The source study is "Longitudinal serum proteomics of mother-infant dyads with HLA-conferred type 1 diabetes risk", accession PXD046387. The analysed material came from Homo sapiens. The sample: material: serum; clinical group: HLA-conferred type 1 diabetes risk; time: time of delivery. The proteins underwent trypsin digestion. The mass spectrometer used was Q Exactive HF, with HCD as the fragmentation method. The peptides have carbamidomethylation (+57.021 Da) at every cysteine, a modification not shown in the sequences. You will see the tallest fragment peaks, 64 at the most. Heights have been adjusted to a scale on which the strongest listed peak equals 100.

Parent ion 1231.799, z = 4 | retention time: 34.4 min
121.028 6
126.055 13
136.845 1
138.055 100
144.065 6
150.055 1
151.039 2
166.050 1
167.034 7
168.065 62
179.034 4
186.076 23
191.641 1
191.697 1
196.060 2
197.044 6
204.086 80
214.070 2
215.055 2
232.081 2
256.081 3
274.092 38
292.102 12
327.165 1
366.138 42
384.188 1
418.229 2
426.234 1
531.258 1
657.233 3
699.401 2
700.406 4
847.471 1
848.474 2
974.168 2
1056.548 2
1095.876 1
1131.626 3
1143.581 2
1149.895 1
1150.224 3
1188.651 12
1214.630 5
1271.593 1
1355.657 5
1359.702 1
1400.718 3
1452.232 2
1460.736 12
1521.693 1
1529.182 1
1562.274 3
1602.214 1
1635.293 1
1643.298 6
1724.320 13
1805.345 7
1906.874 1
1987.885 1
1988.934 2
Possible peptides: not identified
Observed mass: 4923.167 Da